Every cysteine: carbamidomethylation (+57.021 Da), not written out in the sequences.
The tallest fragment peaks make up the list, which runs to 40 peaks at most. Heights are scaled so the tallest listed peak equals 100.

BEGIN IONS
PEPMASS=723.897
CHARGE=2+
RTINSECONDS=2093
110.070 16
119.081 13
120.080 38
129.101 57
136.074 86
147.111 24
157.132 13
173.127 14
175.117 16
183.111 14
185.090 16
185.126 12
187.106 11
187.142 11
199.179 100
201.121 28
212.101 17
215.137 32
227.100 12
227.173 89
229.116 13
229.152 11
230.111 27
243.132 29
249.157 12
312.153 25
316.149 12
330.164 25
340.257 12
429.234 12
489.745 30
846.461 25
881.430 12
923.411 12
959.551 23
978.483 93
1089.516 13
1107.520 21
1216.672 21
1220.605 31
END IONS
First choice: LIIEPNYEQLSK (good)
Modifications: none
Molecular formula: C66H107N15O21
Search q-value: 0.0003
Order not fixed by the main ion series: N6-S11
Identified fragments: 147.111 (y1+), 881.430 (y7+), 978.483 (y8+), 489.745 (y8++), 1107.520 (y9+), 1220.605 (y10+), 227.173 (b2+), 340.257 (b3+), 129.101 (y1-H2O+), 1089.516 (y9-H2O+), 199.179 (a2+), 173.127 (internal-LS-CO), 183.111 (internal-LS-H2O), 201.121 (internal-LS), 212.101 (internal-PN), 215.137 (internal-IE-CO), 227.100 (internal-EP), 243.132 (internal-IE), 136.074 (Imm-Y)

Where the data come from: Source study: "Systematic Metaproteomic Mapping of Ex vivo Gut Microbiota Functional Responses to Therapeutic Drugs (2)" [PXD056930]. Sample conditions: organism: human gut metagenome; material: feces (ex vivo cultured gut microbiota). The peptides result from digestion with trypsin. Fragmentation was carried out by HCD, with Orbitrap Exploris 480 as the instrument.